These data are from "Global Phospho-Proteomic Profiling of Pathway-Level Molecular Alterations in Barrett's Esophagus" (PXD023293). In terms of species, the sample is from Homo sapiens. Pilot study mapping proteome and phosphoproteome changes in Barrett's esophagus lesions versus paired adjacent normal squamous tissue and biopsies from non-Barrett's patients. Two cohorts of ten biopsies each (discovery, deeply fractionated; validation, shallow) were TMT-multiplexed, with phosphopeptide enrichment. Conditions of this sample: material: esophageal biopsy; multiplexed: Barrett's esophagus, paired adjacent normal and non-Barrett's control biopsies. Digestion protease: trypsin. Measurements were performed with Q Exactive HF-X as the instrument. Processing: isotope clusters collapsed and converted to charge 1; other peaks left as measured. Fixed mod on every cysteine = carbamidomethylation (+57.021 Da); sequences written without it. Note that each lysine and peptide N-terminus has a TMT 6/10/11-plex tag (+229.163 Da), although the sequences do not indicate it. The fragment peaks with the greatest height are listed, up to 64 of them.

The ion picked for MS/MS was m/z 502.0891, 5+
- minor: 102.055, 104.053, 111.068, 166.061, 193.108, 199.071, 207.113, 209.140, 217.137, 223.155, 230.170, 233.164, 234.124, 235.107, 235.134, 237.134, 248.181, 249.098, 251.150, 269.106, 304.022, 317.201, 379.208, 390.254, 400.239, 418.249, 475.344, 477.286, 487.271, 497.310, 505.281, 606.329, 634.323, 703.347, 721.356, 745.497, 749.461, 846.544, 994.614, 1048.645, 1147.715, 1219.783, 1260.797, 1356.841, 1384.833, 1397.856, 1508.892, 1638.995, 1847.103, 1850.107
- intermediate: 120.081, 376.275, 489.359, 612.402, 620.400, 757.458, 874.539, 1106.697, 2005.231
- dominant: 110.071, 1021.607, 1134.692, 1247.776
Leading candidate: STSESFIQHIVSLVHHVK (confidence 99%)
Elemental formula: C108[13C]8H186N28[15N]2O31
Calculated monoisotopic mass: 2505.4109 Da
Error: -0.7 ppm
Explained intensity: 34%
Bonds covered: 14 of 17
Source protein: Bcl-2-associated transcription factor 1 (BCLAF1, Q9NYF8)
Residues: 600-617
Stretches of unproven order: I7-Q8, S12-V14
Fragment annotation: Imm-H at 110.071 | y1 at 376.275 | y3 at 612.402 | Imm-F at 120.081 | y2 at 475.344 | y8 at 1147.715 | whole tag at 230.170 | y10 at 1397.856 | y4 at 749.461 | y9 at 1260.797 | b2 at 418.249 | b3-H2O at 487.271 | b3 at 505.281 | y7 at 1048.645 | Imm-E at 102.055 | b4 at 634.323 | y11-NH3 at 1508.892 | b2-H2O at 400.239 | b1 at 317.201 | internal IQH at 379.208 | b5 at 721.356 | a4 at 606.329 | b5-H2O at 703.347 | a2 at 390.254 | a3 at 477.286 | y12 at 1638.995